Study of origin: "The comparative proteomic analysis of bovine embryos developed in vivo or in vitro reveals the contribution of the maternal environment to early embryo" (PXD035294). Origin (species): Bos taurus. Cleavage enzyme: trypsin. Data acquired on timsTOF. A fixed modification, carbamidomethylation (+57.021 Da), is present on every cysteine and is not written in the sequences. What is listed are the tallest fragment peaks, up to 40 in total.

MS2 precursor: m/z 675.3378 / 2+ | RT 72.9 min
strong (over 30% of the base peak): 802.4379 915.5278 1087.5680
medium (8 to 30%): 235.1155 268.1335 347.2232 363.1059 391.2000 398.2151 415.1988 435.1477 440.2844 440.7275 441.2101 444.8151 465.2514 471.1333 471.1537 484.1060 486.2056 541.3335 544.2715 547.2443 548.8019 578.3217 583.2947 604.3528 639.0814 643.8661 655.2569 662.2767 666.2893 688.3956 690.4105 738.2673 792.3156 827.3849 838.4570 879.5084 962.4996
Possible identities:
1. DFGDLNFTPVPK (near certain)
Molecular formula: C63H92N14O19
Calculated mass: 1348.6663 Da
Mass error: -3.9 ppm
Explained intensity: 52%
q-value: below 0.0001
From protein: Arginase-2, mitochondrial (ARG2, Q58DL1)
Position in protein: 67-78
Species: Bos taurus
Neutral mass: 1348.661 Da
Order not shown by the fragments: D1-F2, G3-D4, P9-K12
Fragment annotation: b4 at 435.1477 | y4 at 440.2844 | y5 at 541.3335 | b6 at 662.2767 | y6 at 688.3956 | b7-NH3 at 792.3156 | y7 at 802.4379 | y8 at 915.5278 | y10 at 1087.5680